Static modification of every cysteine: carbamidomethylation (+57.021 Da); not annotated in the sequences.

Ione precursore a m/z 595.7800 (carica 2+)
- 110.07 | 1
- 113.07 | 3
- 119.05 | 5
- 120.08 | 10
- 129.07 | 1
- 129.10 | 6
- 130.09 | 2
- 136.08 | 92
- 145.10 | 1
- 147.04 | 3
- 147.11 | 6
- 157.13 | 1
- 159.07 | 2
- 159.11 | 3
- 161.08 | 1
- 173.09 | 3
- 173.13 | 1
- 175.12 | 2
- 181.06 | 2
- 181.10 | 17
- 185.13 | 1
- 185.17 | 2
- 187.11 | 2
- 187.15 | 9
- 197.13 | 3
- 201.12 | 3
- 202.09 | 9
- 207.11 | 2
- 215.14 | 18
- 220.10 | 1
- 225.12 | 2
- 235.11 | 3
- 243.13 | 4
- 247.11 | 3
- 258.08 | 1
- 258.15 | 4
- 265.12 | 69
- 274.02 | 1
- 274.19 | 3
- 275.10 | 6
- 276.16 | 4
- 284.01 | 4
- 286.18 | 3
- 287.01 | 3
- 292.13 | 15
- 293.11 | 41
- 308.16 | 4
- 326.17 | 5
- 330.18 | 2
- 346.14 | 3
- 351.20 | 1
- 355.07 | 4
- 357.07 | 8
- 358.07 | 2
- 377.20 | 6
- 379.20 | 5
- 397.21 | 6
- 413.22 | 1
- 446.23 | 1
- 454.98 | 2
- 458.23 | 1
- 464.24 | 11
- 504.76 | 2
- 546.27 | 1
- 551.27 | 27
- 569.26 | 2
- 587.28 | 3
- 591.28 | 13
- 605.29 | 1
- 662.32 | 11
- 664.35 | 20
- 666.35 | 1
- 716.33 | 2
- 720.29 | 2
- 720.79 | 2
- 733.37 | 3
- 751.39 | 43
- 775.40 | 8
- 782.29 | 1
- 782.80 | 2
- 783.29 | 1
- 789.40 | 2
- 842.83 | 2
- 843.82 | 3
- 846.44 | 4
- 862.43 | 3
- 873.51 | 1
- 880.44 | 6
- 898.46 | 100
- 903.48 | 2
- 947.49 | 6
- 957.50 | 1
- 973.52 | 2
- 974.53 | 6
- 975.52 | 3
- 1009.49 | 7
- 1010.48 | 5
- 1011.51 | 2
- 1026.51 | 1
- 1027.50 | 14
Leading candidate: YQ[+0.9840]FSLSSTEK
Chance of being right: 0.90
Formula: C53H79N11O20
Calculated monoisotopic mass: 1189.5503 Da
Error: -4.1 ppm
Bond coverage: 9 of 9
Taxon: Homo sapiens
Observed mass: 1189.545 Da
Residues whose order the peaks leave open: none
Fragment matches: 120.08 is imm. F, 129.10 is y(1)-H2O, 130.09 is y(1)-NH3, 136.08 is imm. Y, 147.11 is y(1), 173.13 is SL-CO internal, 201.12 is SL internal, 207.11 is FS-CO internal, 235.11 is FS internal, 258.15 is y(2)-H2O, 265.12 is a(2), 275.10 is b(2)-H2O, 276.16 is y(2), 293.11 is b(2), 377.20 is y(3), 446.23 is y(4)-H2O, 464.24 is y(4), 551.27 is y(5), 587.28 is precursor-NH3^2+, 664.35 is y(6), 733.37 is y(7)-H2O, 751.39 is y(7), 880.44 is y(8)-H2O, 898.46 is y(8), 1009.49 is y(9)-H2O, 1010.48 is y(9)-NH3, 1027.50 is y(9)

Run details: The sample was sourced from Homo sapiens. The protease used was trypsin. Acquired with HCD fragmentation.